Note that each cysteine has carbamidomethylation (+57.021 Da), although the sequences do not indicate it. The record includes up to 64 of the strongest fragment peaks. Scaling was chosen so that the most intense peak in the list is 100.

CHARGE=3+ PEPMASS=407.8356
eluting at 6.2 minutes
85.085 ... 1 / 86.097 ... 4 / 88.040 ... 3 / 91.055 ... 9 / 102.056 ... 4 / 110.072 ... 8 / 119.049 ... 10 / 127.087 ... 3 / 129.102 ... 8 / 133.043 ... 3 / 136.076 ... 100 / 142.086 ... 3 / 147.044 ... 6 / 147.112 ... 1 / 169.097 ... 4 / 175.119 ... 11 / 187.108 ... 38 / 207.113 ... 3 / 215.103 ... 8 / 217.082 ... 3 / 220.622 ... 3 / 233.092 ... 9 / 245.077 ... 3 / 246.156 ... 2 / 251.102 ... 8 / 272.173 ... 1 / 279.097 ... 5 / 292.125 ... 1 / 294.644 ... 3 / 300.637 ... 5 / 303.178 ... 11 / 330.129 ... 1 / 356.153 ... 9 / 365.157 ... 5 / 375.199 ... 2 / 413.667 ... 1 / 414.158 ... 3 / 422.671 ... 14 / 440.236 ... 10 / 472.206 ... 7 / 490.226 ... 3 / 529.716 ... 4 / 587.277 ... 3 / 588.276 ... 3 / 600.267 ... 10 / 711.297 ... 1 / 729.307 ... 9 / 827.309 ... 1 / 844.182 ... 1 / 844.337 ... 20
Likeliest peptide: YDVDECHQR (confidence 99%)
Chemical formula: C49H72N16O19S
Calculated monoisotopic mass: 1220.4880 Da
Precursor mass error: -2.5 ppm
Matched intensity: 80%
Bond coverage: 8 of 8
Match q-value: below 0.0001
Source protein: DNA-directed RNA polymerase subunit beta (rpoB, Q1D7U3)
Observed mass: 1220.485 Da
Order not shown by the fragments: none
Assigned peaks: {"175.119": "y1+", "303.178": "y2+", "440.236": "y3+", "220.622": "y3++", "600.267": "y4+", "300.637": "y4++", "729.307": "y5+", "365.157": "y5++", "844.337": "y6+", "422.671": "y6++", "472.206": "y7++", "529.716": "y8++", "279.097": "b2+", "292.125": "y4-NH3++", "711.297": "y5-H2O+", "356.153": "y5-H2O++", "827.309": "y6-NH3+", "413.667": "y6-H2O++", "414.158": "y6-NH3++", "251.102": "a2+", "187.108": "internal DV-CO", "215.103": "internal DV", "217.082": "internal DE-CO", "245.077": "internal DE", "330.129": "internal DVD", "88.040": "imm(D)", "102.056": "imm(E)", "110.072": "imm(H)", "133.043": "imm(C(cam))", "136.076": "imm(Y)"}

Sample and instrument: The specimen is from Myxococcus xanthus DK 1622. Sample conditions: strain: DK1622 derivative. The digestion used trypsin. Instrument used: Q Exactive.